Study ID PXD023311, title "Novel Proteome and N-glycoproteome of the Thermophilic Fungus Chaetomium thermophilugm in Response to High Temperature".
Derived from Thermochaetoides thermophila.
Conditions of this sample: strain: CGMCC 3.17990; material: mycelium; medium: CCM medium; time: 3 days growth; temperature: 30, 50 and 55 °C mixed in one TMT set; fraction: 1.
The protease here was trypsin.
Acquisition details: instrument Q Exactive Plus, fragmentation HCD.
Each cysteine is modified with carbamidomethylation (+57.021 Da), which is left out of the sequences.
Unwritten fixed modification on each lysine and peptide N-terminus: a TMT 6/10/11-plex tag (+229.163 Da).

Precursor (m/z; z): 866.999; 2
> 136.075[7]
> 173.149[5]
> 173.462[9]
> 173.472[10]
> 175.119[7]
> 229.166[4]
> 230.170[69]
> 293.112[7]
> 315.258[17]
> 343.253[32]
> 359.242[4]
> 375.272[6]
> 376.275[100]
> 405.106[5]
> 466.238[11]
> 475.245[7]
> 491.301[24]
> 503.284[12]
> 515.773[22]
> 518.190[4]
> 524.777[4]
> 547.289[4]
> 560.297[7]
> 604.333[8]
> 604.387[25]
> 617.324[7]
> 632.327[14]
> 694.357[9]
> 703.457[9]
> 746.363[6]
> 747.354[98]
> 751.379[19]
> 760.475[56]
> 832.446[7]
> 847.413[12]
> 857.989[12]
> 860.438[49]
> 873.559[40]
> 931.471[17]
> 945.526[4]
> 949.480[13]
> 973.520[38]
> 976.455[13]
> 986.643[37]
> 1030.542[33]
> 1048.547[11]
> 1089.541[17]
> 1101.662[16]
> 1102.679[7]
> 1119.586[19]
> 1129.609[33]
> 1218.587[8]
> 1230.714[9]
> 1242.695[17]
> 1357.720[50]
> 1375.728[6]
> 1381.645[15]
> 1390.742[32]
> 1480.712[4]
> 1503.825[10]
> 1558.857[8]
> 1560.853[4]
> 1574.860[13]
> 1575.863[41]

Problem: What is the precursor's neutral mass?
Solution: 1731.983 Da, found by subtracting 1.00728 from the m/z and multiplying the difference by 2.

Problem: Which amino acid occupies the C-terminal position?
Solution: Lysine, written K.

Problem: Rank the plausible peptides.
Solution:
- ICEDILGVLDK, probability 0.99

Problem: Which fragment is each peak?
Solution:
  376.275 y1
  491.301 y2
  604.387 y3
  703.457 y4
  760.475 y5
  873.559 y6
  986.643 y7
  1101.662 y8
  1230.714 y9
  1390.742 y10
  343.253 b1
  503.284 b2
  632.327 b3
  747.354 b4
  860.438 b5
  973.520 b6
  1030.542 b7
  1129.609 b8
  1242.695 b9
  1357.720 b10
  315.258 a1
  604.333 a3
  832.446 a5
  945.526 a6
  857.989 p-H2O(2+)
  405.106 int CED
  518.190 int CEDI
  230.170 tag ion

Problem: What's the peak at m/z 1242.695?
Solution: The ion b9 gives the peak at m/z 1242.695; it corresponds to the first 9 residues (ICEDILGVL), charge 1+.

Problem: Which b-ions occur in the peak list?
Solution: b1, b2, b3, b4, b5, b6, b7, b8, b9 and b10.

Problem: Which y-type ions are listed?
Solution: y1, y2, y3, y4, y5, y6, y7, y8, y9 and y10.

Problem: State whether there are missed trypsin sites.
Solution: No missed cleavages.